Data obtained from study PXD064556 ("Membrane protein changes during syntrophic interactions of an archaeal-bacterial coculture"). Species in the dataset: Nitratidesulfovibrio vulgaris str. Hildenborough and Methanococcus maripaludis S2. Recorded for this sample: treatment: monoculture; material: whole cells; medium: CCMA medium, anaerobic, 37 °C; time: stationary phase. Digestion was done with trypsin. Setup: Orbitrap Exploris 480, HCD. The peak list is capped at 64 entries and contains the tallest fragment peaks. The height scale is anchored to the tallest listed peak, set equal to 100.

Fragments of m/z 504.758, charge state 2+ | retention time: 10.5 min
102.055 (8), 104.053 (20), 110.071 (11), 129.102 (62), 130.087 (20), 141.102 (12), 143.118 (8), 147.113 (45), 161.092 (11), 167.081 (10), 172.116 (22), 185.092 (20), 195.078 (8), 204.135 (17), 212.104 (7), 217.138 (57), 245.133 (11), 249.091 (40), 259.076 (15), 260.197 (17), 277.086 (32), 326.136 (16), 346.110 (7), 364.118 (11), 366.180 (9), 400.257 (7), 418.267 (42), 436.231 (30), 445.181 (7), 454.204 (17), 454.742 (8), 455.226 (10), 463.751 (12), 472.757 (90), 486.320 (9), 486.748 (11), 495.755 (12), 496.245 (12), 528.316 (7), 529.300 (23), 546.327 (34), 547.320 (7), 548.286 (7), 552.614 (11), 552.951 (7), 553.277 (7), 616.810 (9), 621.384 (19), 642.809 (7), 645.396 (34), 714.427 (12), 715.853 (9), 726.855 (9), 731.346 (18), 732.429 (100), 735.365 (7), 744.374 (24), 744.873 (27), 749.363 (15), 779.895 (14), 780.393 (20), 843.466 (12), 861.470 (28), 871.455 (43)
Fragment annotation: 102.055 -> immonium E, 104.053 -> immonium M, 129.102 -> y1-H2O, 130.087 -> y1-NH3, 147.113 -> y1, 249.091 -> a2, 259.076 -> b2-H2O, 260.197 -> y2, 277.086 -> b2, 346.110 -> b3-H2O, 364.118 -> b3, 400.257 -> y4-H2O, 418.267 -> y4, 445.181 -> b4-H2O, 472.757 -> precursor-CH4SO++, 495.755 -> precursor-H2O++, 496.245 -> precursor-NH3++, 528.316 -> y5-H2O, 529.300 -> y5-NH3, 546.327 -> y5, 645.396 -> y6, 732.429 -> y7, 843.466 -> y8-H2O, 861.470 -> y8
Ranking:
1) M(+15.99)ESVQGTIK (prob. 99%)
Chemical formula: C41H73N11O16S; Calculated mass: 1007.4957 Da; Share of listed intensity explained: 54%; Bonds covered: 7 of 8; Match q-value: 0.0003; Protein: Hydrogen uptake protein:Hydrogenase maturation protease HycI (MMP1185, Q6LY08); Taxon: Methanococcus maripaludis; Residues the ladder does not order: G6-T7